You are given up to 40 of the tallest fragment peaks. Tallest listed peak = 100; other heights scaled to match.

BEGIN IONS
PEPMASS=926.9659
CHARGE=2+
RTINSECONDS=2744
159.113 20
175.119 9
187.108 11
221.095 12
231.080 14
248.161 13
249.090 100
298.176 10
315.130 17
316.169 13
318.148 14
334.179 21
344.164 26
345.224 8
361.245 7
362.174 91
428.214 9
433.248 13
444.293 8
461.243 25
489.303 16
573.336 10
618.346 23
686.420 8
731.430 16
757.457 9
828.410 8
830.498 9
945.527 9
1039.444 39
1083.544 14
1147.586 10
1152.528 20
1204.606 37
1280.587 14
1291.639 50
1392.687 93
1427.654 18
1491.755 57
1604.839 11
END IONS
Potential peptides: {"M[+15.9949]TIVTSGSDDVIEQITK": "99%"}
Mods: oxidation on M1; Theoretical neutral mass: 1851.9136 Da; Matched intensity: 73%; From protein: Acetolactate synthase small subunit (ilvH, Q0KCU3); Protein positions: 46-62; Taxon: Cupriavidus necator; Residues the ladder does not order: M1-T2, S8-D9, T16-K17
Assigned peaks: 249.09 [b2], 1392.69 [y13], 362.17 [b3], 1491.76 [y14], 1291.64 [y12], 1204.61 [y11], 344.16 [b3-H2O], 461.24 [b4], 618.35 [y5], 334.18 [a3], 489.30 [y4], 731.43 [y6], 231.08 [b2-H2O], 248.16 [y2], 433.25 [a4], 221.10 [a2], 1604.84 [y15], 298.18 [b3-CH4SO], 1147.59 [y10], 945.53 [y8], 830.50 [y7], 361.25 [y3]
Probable co-eluting peptide: GEQIFQIGSESFNNER/2 at m/z 927.93, with 175.12 [y1], 315.13 [b3], 428.21 [b4], 1039.44 [y9], 1152.53 [y10], 1280.59 [y11], 1427.65 [y12]

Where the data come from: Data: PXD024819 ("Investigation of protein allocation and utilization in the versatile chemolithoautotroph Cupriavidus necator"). The sample analysed here came from Cupriavidus necator H16. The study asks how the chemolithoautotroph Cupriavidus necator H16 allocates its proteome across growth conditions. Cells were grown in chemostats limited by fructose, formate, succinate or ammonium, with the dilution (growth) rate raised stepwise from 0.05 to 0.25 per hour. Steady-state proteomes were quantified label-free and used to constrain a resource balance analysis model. The sample: strain: H16 (DSM 428); genome: GCA_000009285.2; material: whole cells; setting: chemostat steady state; medium: minimal medium, ammonium limitation (fructose carbon source); dilution rate: 0.20 per hour. The proteins were cleaved with trypsin. Acquisition details: instrument Q Exactive HF, fragmentation HCD.